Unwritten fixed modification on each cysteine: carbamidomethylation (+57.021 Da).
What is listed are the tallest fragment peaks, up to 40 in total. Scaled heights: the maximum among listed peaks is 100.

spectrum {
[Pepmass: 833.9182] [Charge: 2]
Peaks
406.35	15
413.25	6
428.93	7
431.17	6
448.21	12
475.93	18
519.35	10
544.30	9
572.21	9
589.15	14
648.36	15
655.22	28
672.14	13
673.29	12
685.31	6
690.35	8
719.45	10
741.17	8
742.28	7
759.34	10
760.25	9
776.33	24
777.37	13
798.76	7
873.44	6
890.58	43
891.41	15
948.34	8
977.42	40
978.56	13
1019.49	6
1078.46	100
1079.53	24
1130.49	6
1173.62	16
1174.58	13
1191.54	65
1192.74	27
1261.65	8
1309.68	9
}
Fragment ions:
y11	1078.46
y12	1191.54
y9	890.58
y10	977.42
y12 M+1	1192.74
y11 M+1	1079.53
y8	776.33
y12-H2O	1173.62
y4	406.35
y6	648.36
b5	589.15
y10 M+1	978.56
b6-H2O	672.14
y12-H2O M+1	1174.58
a4	448.21
b7-H2O or y8-NH3	759.34
y5	519.35
y7	719.45
b5-NH3	572.21
b12	1261.65
b6	690.35
b9	948.34
b10	1019.49
b11-H2O	1130.49
Proposed peptides:
* FN(deam)NVLTSNGAEITGTK | medium
* FNN(deam)VLTSNGAEITGTK | very low
Taxon: Bacillus subtilis
Neutral mass: 1665.822 Da

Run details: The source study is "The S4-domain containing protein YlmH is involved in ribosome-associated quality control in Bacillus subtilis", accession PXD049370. Organism: Bacillus subtilis subsp. subtilis str. 168. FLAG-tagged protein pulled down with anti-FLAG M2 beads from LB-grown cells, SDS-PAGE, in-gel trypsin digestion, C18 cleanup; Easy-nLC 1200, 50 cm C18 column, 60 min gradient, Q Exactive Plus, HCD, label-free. Conditions of this sample: strain: 168; material: cells; medium: LB; extract: anti-FLAG affinity pull-down, in-gel tryptic digest. The digestion used trypsin. Data acquired on Q Exactive Plus. Low-resolution MS/MS; allow 0.5 m/z on fragment masses.